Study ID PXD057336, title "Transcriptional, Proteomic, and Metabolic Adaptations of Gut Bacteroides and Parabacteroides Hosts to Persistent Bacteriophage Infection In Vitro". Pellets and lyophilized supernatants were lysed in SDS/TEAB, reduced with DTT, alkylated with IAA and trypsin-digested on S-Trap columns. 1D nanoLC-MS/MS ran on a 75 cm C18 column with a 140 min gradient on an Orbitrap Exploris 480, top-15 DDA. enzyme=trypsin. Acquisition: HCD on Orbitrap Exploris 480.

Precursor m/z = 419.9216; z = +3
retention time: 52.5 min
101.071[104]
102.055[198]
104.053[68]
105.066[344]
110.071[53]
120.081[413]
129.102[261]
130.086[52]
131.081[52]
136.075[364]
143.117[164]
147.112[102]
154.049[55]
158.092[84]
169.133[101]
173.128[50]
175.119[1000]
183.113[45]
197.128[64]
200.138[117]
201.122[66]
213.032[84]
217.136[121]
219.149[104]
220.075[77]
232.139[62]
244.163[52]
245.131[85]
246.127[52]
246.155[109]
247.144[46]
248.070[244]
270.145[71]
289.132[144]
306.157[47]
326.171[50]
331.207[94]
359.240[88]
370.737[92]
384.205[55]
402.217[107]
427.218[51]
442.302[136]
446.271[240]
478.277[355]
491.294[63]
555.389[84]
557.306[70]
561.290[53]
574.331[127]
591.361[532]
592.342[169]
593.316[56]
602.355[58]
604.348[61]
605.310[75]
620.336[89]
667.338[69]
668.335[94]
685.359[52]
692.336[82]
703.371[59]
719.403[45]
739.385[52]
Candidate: KITVLEQSLAR
Confidence in the match: 99%
Precursor error: -1.8 ppm; Intensity explained: 29%; Cleavages seen: 7 of 10; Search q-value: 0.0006; Neutral mass: 1256.743 Da
Fragment ions: {"immonium Q": 101.071, "immonium E": 102.055, "y1-NH3": 158.092, "y1": 175.119, "y2": 246.155, "y3": 359.240, "b4": 442.302, "y4": 446.271, "b5": 555.389, "y5-NH3": 557.306, "y5": 574.331, "y6-H2O": 685.359, "y6": 703.371}